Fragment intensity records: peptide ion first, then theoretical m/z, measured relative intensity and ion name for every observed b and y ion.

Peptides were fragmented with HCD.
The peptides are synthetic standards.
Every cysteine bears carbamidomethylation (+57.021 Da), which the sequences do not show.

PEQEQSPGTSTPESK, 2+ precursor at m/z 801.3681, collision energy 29
<pre>
147.113 (10) [y1]
227.103 (27) [b2]
234.145 (16) [y2]
355.161 (36) [b3]
460.240 (61) [y4]
484.204 (30) [b4]
561.288 (12) [y5]
612.262 (26) [b5]
648.320 (12) [y6]
688.320 (12) [y13 2+]
699.294 (33) [b6]
806.389 (8) [y8]
903.442 (100) [y9]
990.474 (50) [y10]
1118.532 (22) [y11]
1142.496 (15) [b11]
1247.575 (25) [y12]
1375.634 (13) [y13]
</pre>

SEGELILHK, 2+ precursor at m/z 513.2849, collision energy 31
<pre>
147.113 (22) [y1]
217.082 (66) [b2]
274.103 (14) [b3]
284.172 (31) [y2]
312.216 (2) [y5 2+]
397.256 (25) [y3]
403.146 (10) [b4]
405.248 (22) [y7 2+]
469.769 (9) [y8 2+]
510.340 (17) [y4]
516.230 (5) [b5]
623.424 (30) [y5]
629.314 (7) [b6]
742.398 (3) [b7]
752.466 (6) [y6]
809.488 (100) [y7]
879.457 (5) [b8]
938.531 (3) [y8]
</pre>

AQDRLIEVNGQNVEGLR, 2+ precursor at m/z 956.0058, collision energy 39
<pre>
175.119 (100) [y1]
200.103 (58) [b2]
288.203 (8) [y2]
315.130 (14) [b3]
345.224 (98) [y3]
463.259 (3) [b8 2+]
471.231 (43) [b4]
474.267 (13) [y4]
548.791 (3) [b10 2+]
573.336 (12) [y5]
584.315 (15) [b5]
687.378 (12) [y6]
697.399 (25) [b6]
798.944 (37) [y14 2+]
815.437 (3) [y7]
826.442 (64) [b7]
872.458 (29) [y8]
925.510 (26) [b8]
986.501 (38) [y9]
1039.553 (20) [b9]
1085.570 (43) [y10]
1096.575 (17) [b10]
1214.612 (53) [y11]
1224.633 (17) [b11]
1327.696 (35) [y12]
1338.676 (19) [b12]
1440.781 (25) [y13]
1566.787 (7) [b14]
1623.808 (3) [b15]
</pre>

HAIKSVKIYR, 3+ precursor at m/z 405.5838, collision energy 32
<pre>
175.119 (100) [y1]
209.103 (47) [b2]
269.161 (8) [b5 2+]
290.184 (9) [y4 2+]
322.187 (21) [b3]
338.182 (27) [y2]
382.742 (7) [b7 2+]
383.235 (6) [y6 2+]
447.282 (14) [y7 2+]
450.282 (5) [b4]
451.266 (71) [y3]
503.824 (5) [y8 2+]
537.314 (7) [b5]
539.343 (9) [y9 2+]
579.361 (63) [y4]
678.430 (16) [y5]
765.462 (31) [y6]
893.557 (11) [y7]
</pre>

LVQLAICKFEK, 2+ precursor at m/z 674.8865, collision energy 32
<pre>
147.113 (49) [y1]
213.160 (46) [b2]
341.218 (76) [b3]
423.224 (14) [y3]
454.302 (12) [b4]
551.319 (15) [y4]
568.810 (38) [y9 2+]
618.344 (18) [y10 2+]
711.349 (34) [y5]
824.433 (43) [y6]
895.471 (100) [y7]
1008.555 (72) [y8]
1136.613 (44) [y9]
</pre>

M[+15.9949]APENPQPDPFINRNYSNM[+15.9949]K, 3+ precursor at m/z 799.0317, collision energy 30
<pre>
147.113 (7) [y1]
219.080 (50) [b2]
294.148 (6) [y2]
495.223 (13) [y4]
559.218 (13) [b5]
658.286 (7) [y5]
700.343 (80) [y11 2+]
757.856 (14) [y12 2+]
806.383 (81) [y13 2+]
918.939 (100) [y15 2+]
975.960 (35) [y16 2+]
1040.481 (10) [y17 2+]
1089.008 (53) [y18 2+]
1399.679 (31) [y11]
1611.758 (16) [y13]
</pre>

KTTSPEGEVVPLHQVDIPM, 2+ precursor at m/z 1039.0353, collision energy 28
<pre>
230.150 (2) [b2]
247.111 (25) [y2]
331.198 (2) [b3]
360.195 (3) [y3]
418.230 (4) [b4]
644.325 (4) [b6]
688.364 (11) [b13 2+]
688.866 (4) [y12 2+]
752.394 (28) [b14 2+]
801.928 (14) [b15 2+]
830.389 (2) [b8]
859.441 (100) [b16 2+]
915.983 (42) [b17 2+]
929.457 (6) [b9]
964.510 (3) [b18 2+]
1028.526 (28) [b10]
1049.545 (7) [y9]
1148.613 (2) [y10]
1238.663 (10) [b12]
1375.722 (7) [b13]
1376.724 (4) [y12]
1503.780 (2) [b14]
1659.841 (1) [y15]
1717.875 (3) [b16]
1830.960 (4) [b17]
</pre>

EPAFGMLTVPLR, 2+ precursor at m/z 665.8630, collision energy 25
<pre>
175.119 (5) [y1]
227.103 (3) [b2]
288.203 (2) [y2]
298.140 (4) [b3]
385.256 (100) [y3]
415.252 (1) [y7 2+]
445.208 (7) [b4]
484.324 (25) [y4]
502.230 (2) [b5]
517.297 (6) [y9 2+]
552.815 (5) [y10 2+]
585.372 (63) [y5]
601.342 (11) [y11 2+]
633.270 (4) [b6]
698.456 (67) [y6]
746.354 (4) [b7]
847.402 (2) [b8]
886.518 (88) [y8]
946.470 (2) [b9]
1033.586 (16) [y9]
1104.623 (10) [y10]
1156.607 (1) [b11]
</pre>

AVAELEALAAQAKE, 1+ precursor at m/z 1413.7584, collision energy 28
<pre>
242.150 (3) [b3]
276.155 (9) [y2]
347.193 (9) [y3]
371.193 (15) [b4]
475.251 (20) [y4]
484.277 (21) [b5]
546.288 (60) [y5]
613.319 (44) [b6]
617.325 (73) [y6]
684.356 (100) [b7]
730.409 (39) [y7]
797.440 (91) [b8]
801.446 (37) [y8]
868.477 (98) [b9]
930.489 (15) [y9]
939.515 (54) [b10]
1043.573 (14) [y10]
1067.573 (19) [b11]
1138.610 (42) [b12]
1172.616 (5) [y11]
1243.653 (9) [y12]
1266.705 (4) [b13]
</pre>